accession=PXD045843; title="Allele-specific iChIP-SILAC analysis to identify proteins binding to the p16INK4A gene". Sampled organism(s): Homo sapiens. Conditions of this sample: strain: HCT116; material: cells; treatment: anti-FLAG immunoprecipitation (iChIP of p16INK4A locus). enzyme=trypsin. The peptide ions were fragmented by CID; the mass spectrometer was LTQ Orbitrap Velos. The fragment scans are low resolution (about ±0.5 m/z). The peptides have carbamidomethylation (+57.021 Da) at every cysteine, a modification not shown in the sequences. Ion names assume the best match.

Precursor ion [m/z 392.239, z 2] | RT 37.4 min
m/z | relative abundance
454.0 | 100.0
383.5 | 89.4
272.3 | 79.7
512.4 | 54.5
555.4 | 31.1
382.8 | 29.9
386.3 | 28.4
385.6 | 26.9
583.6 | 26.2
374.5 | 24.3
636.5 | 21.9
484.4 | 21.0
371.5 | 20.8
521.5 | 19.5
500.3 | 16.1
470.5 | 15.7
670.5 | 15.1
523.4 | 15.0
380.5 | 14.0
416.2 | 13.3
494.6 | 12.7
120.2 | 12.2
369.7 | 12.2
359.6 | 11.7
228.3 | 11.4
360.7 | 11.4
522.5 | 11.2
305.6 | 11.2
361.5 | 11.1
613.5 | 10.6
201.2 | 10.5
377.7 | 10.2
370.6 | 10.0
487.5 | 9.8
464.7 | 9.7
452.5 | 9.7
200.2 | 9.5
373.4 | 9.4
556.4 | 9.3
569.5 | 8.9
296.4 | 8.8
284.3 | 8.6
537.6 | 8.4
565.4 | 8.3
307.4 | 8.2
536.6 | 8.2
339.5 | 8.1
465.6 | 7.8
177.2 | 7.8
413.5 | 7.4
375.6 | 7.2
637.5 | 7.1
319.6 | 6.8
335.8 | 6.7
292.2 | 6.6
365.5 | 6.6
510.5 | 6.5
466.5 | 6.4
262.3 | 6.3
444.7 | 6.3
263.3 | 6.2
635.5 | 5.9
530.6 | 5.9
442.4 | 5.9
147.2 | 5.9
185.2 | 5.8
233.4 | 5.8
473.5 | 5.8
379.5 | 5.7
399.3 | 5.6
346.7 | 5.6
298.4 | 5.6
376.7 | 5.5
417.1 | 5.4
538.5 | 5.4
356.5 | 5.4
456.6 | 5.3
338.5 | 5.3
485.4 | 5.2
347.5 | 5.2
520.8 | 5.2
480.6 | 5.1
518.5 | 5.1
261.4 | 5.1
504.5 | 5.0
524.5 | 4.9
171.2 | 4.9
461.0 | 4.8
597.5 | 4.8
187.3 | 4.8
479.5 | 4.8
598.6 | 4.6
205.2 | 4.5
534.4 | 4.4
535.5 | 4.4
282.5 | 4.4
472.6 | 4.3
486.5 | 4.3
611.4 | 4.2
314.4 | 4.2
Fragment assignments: 413.5 -> y3, 512.4 -> y4, 611.4 -> y5, 272.3 -> b3, 484.4 -> b5, 613.5 -> b6-H2O, 383.5 -> prec-H2O++, 120.2 -> immonium F, 485.4 -> b5 isotope
Top candidate: DGVVLFK[+6.0201] (possible)